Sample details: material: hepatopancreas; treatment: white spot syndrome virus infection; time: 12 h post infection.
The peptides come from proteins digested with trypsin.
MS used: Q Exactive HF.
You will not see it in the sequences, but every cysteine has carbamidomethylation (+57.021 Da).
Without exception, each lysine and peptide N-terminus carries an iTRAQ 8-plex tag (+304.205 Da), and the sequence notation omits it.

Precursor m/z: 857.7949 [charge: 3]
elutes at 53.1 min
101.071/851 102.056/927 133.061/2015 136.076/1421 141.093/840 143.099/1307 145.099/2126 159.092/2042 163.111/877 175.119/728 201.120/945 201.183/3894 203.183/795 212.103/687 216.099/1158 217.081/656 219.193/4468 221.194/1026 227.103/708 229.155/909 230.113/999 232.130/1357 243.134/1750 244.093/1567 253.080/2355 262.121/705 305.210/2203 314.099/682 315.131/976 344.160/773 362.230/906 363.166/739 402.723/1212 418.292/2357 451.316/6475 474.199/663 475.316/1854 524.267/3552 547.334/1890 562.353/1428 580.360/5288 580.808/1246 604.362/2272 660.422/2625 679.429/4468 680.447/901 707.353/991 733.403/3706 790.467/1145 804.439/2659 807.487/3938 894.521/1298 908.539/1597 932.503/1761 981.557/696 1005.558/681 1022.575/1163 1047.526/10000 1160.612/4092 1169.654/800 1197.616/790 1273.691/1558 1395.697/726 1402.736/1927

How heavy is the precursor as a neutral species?
2570.363 Da, obtained as 3 × (m/z − 1.00728).

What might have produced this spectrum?
GLEEAQDILEFNTQVEK
Match probability: 0.99

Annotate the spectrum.
101.071 imm Q, 102.056 imm E, 212.103 int TQ-H2O, 216.099 int NT, 230.113 int TQ, 243.134 int LE, 244.093 int QD, 315.131 int AQD, 362.230 b1, 363.166 int FNT, 451.316 y1, 475.316 b2, 562.353 y2-H2O, 580.360 y2, 604.362 b3, 679.429 y3, 733.403 b4, 790.467 y4-NH3, 804.439 b5, 807.487 y4, 908.539 y5, 932.503 b6, 1005.558 y6-NH3, 1022.575 y6, 1047.526 b7, 1160.612 b8, 1169.654 y7, 1273.691 b9, 1402.736 b10